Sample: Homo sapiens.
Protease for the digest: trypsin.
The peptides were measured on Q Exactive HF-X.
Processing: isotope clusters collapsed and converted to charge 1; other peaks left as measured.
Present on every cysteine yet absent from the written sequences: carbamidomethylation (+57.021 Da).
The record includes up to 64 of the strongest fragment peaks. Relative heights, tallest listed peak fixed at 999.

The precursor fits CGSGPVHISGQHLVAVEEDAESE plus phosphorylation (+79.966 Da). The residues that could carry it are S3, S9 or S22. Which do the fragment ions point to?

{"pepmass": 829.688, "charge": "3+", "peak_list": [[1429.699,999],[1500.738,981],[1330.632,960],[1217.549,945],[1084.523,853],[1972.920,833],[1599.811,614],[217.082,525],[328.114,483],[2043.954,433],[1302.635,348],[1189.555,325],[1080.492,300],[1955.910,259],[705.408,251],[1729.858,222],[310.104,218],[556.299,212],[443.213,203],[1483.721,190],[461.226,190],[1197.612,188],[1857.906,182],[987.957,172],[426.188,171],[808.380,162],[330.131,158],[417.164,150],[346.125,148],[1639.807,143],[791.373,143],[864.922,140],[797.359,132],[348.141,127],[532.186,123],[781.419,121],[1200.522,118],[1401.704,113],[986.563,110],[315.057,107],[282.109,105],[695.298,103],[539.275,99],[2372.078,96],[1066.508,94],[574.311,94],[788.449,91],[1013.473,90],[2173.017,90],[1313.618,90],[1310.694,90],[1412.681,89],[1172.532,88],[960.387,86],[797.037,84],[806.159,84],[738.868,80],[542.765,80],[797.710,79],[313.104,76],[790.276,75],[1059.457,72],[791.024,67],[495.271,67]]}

S22 bears the modification, and the peptide is CGSGPVHISGQHLVAVEEDAES(ph)E. There is a fit between b13 at 1330.632, b14 at 1429.699 and b15 at 1500.738 and S22, and none between b13 at 1330.632, b14 at 1429.699 and b15 at 1500.738 and S9. S22 accounts for b13 at 1330.632, b14 at 1429.699 and b15 at 1500.738, which S3 cannot do.

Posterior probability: 0.99
Marked peaks:
- 1429.699: b14
- 1500.738: b15
- 1330.632: b13
- 1217.549: b12
- 1972.920: b19
- 1599.811: b16
- 217.082: y2-H3PO4
- 2043.954: b20
- 1302.635: a13
- 1189.555: a12
- 1080.492: b11
- 1955.910: b19-NH3
- 1483.721: b15-NH3
- 1857.906: b18
- 808.380: b8
- 417.164: y4-H3PO4
- 346.125: y3-H3PO4
- 864.922: b17 2+
- 532.186: y5-H3PO4
- 1200.522: b12-NH3
- 1401.704: a14
- 315.057: y2
- 695.298: b7
- 1013.473: b20-H2O 2+
- 2173.017: b21
- 1313.618: b13-NH3
- 1412.681: b14-NH3
- 1172.532: y11-H3PO4
- 960.387: y9-H3PO4
- 797.037: parent-H3PO4 3+
- 790.276: y7-H3PO4
- 1059.457: y10-H3PO4